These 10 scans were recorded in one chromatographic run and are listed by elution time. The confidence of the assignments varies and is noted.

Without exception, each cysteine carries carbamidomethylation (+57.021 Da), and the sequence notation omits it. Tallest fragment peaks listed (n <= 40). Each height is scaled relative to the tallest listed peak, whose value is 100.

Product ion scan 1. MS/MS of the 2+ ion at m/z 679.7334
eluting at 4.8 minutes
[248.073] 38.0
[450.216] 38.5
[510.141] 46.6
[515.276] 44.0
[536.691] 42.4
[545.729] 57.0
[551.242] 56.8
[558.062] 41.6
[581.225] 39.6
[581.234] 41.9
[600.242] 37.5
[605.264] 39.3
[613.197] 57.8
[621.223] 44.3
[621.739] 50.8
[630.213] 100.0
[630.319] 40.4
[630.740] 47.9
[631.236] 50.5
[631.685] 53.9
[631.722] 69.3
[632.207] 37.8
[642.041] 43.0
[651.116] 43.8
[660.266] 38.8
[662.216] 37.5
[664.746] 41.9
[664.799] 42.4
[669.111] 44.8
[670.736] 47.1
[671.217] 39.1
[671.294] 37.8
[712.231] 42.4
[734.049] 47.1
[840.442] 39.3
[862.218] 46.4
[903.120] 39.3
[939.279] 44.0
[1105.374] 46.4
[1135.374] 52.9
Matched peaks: 515.28 y_4-H3PO4, 630.74 parent-H3PO4^2+, 670.74 parent-H2O^2+, 671.22 parent-NH3^2+, 631.24 parent-H3PO4^2+ isotope
Match: S(+79.97)HYYDS(+79.97)DRR
ID confidence: tentative
Not ruled out: S(+79.97)HYY(+79.97)DSDRR (speculative)
Same sequence; the site is what is uncertain.

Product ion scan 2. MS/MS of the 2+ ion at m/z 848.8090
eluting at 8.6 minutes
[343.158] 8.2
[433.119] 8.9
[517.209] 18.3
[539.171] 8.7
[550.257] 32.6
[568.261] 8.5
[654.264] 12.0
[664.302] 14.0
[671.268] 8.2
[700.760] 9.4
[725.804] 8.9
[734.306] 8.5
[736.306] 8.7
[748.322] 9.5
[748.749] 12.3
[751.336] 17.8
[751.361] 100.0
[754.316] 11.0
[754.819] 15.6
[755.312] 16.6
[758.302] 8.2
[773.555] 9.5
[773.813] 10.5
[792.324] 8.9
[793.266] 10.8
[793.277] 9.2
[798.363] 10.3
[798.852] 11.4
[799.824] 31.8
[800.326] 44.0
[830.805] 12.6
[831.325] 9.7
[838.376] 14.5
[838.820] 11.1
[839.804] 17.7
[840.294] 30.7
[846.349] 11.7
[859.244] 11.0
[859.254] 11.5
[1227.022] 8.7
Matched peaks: 550.26 y_5, 664.30 y_6, 751.34 y_7, 838.38 y_8, 748.75 y_13^2+, 859.25 b_7, 734.31 y_7-NH3, 517.21 b_5-H3PO4, 799.82 parent-H3PO4^2+, 839.80 parent-H2O^2+, 840.29 parent-NH3^2+, 800.33 parent-H3PO4^2+ isotope
Match: ISSCS(+79.97)DESSNSNSSR
ID confidence: fair
Not ruled out: ISS(+79.97)CSDESSNSNSSR (speculative)
Same sequence; the site is what is uncertain.

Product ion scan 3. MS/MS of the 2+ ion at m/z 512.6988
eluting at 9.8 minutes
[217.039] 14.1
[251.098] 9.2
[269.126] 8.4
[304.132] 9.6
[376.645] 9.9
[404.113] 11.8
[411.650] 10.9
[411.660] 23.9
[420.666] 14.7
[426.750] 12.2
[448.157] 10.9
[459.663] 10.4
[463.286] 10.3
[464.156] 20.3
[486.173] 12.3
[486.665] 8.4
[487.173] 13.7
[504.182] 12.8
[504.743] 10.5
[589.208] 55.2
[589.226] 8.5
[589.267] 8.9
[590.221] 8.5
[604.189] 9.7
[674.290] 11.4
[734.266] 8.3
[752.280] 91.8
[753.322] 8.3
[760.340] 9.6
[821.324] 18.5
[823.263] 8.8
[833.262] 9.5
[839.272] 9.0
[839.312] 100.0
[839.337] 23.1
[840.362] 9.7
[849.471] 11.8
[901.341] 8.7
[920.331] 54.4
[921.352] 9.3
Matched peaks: 589.21 y_4, 752.28 y_5, 376.65 y_5^2+, 839.31 y_6, 411.65 y_6-NH3^2+, 833.26 b_7-NH3, 504.18 parent-NH3^2+
Match: NASYY(+79.97)GNR
ID confidence: good

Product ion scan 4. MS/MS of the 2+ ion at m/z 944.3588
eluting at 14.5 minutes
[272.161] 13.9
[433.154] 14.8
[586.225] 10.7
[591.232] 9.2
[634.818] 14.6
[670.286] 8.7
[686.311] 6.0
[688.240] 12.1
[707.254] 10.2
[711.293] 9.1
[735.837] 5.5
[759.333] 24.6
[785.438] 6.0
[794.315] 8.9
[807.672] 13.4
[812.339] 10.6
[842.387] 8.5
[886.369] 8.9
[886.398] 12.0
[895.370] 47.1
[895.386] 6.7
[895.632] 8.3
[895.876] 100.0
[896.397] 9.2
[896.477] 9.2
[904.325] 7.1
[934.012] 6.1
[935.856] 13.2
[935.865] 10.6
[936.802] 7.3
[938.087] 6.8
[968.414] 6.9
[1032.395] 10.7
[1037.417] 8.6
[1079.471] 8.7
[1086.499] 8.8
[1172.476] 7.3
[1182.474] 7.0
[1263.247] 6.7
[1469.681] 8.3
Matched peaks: 1182.47 y_10, 591.23 b_6, 1172.48 b_11, 688.24 b_7-H2O, 904.33 b_9-H2O, 895.37 parent-H3PO4^2+, 935.86 parent-NH3^2+, 433.15 SETD internal, 895.88 parent-H3PO4^2+ isotope
Match: GSETDTDSEIHES(+79.97)ASDK
ID confidence: speculative
Not ruled out: GSETDTDSEIHESAS(+79.97)DK (speculative)
Same sequence; the site is what is uncertain.

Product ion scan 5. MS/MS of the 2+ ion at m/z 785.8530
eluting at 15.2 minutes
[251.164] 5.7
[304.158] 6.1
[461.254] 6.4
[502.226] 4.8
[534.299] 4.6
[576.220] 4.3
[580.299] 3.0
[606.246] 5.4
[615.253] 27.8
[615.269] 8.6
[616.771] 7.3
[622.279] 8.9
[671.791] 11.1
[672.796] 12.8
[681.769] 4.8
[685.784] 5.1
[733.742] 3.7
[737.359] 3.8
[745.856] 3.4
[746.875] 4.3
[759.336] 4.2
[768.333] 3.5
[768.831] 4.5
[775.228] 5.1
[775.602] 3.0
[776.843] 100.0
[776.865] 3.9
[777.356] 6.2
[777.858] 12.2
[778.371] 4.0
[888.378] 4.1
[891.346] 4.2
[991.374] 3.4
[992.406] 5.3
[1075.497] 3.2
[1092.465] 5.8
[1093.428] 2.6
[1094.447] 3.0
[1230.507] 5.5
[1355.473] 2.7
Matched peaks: 304.16 y_2, 991.37 y_7, 615.25 y_9^2+, 671.79 y_10^2+, 580.30 b_5, 502.23 y_4-NH3, 606.25 y_9-H2O^2+, 461.25 b_4-H2O, 776.84 parent-H2O^2+
Match: EVLHTTY(+79.97)QSQER
ID confidence: fair
Not ruled out: EVLHTTYQS(+79.97)QER (speculative); EVLHTT(+79.97)YQSQER (speculative)
Same sequence; the site is what is uncertain.

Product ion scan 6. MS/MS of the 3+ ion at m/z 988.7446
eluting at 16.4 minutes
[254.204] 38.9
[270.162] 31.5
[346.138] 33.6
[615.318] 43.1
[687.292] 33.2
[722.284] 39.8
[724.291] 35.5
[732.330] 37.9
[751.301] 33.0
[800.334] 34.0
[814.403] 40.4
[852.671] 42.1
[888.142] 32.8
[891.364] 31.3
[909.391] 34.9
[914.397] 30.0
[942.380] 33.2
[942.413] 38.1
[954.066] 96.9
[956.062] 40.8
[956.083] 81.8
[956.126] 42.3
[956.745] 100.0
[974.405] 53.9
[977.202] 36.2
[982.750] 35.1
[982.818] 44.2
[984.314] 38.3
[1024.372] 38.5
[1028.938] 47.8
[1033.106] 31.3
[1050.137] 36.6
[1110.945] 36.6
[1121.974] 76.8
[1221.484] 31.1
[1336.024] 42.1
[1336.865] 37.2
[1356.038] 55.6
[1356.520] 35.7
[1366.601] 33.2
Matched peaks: 722.28 y_7, 942.38 y_17^2+, 1356.04 y_25^2+, 1028.94 b_18^2+, 1121.97 b_20^2+, 1336.02 b_24^2+, 814.40 b_15-H3PO4^2+, 956.08 parent-H3PO4^3+, 982.75 parent-H2O^3+
Match: RPGT(+79.97)QGHLGPEKEEEESDGEPEDSSTS
ID confidence: tentative
Not ruled out: RPGTQGHLGPEKEEEES(+79.97)DGEPEDSSTS (speculative)
Same sequence; the site is what is uncertain.

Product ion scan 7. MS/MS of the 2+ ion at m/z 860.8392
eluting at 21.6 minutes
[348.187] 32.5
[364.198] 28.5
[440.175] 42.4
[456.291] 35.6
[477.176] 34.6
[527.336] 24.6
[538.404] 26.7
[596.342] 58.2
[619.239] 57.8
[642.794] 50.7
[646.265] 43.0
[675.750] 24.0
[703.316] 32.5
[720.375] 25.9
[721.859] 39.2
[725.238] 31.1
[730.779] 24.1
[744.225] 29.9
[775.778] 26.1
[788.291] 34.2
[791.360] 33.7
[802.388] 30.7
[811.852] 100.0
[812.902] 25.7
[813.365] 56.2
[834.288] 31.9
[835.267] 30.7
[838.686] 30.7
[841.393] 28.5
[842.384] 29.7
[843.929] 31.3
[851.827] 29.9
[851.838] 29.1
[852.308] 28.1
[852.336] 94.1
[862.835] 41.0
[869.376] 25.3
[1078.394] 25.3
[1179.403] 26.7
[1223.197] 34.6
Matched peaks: 477.18 y_3, 852.31 y_6, 775.78 y_12^2+, 619.24 b_6, 869.38 b_8, 834.29 y_6-H2O, 835.27 y_6-NH3, 841.39 a_8, 811.85 parent-H3PO4^2+, 851.84 parent-H2O^2+, 852.34 parent-NH3^2+
Match: LGSDMDHLQSCY(+79.97)SK
ID confidence: fair
Not ruled out: LGSDMDHLQSCYS(+79.97)K (speculative)
Same sequence; the site is what is uncertain.

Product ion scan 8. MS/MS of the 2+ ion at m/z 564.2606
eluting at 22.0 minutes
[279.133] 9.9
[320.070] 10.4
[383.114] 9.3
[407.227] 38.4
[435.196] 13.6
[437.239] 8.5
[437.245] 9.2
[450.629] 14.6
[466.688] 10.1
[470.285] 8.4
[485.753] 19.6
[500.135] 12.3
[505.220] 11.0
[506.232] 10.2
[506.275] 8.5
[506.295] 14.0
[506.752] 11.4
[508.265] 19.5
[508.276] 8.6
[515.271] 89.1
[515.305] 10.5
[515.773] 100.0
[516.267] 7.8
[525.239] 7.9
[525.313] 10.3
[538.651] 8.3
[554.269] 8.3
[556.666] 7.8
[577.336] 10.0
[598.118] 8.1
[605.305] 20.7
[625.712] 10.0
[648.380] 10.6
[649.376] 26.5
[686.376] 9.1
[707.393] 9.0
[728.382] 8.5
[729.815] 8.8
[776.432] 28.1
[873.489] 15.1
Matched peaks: 407.23 y_3, 506.30 y_4, 577.34 y_5, 648.38 y_6, 776.43 y_7, 873.49 y_8, 437.25 y_8^2+, 515.27 parent-H3PO4^2+, 515.77 parent-H3PO4^2+ isotope
Match: SS(+79.97)PQAAVPYK
ID confidence: fair
Not ruled out: S(+79.97)SPQAAVPYK (speculative)
Same sequence; the site is what is uncertain.

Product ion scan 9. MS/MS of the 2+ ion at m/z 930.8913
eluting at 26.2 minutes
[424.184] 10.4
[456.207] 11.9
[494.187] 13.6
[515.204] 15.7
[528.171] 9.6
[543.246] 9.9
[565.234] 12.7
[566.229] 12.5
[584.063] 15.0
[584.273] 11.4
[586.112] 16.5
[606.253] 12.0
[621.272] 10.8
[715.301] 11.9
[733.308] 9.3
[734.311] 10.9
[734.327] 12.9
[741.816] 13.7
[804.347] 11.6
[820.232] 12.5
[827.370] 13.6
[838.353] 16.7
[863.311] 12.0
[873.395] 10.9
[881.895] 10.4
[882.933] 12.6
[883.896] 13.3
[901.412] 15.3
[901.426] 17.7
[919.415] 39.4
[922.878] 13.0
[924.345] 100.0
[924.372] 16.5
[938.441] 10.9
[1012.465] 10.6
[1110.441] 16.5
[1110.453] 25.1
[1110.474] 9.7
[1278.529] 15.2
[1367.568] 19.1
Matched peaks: 924.35 y_8, 1110.44 y_10, 1367.57 y_13, 494.19 b_4, 838.35 b_8, 1012.47 y_10-H3PO4, 1278.53 y_12-H2O, 733.31 b_7-H2O, 919.42 b_9-H2O, 881.90 parent-H3PO4^2+
Match: TDYNASVSVPDSS(+79.97)GPER
ID confidence: tentative
Not ruled out: TDYNASVSVPDS(+79.97)SGPER (tentative)
Same sequence; the site is what is uncertain.

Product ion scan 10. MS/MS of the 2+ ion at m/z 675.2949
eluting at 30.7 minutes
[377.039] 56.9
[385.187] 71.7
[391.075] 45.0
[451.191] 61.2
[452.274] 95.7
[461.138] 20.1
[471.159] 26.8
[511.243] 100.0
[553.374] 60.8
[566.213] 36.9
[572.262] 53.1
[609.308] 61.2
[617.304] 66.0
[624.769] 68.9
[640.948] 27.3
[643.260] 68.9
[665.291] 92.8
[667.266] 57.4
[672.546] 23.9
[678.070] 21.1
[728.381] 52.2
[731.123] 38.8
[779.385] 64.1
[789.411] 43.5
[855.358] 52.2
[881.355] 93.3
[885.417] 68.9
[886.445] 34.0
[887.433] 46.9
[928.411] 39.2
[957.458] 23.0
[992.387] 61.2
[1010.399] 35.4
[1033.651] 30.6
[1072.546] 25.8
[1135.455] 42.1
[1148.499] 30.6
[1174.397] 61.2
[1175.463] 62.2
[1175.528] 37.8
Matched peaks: 451.19 y_3, 566.21 y_4, 665.29 y_5, 1135.46 y_8, 624.77 y_9^2+, 1175.46 b_9
Match: TIY(+79.97)NLVDM(+15.99)ER
ID confidence: firm

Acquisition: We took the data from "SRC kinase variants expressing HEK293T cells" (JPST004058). Sample organism: Homo sapiens. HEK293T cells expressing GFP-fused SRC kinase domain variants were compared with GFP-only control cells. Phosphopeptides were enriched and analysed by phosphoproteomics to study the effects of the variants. Experimental condition: strain: HEK293T; material: cell lysate; extract: TiO2 phosphopeptide enrichment. The protease here was trypsin.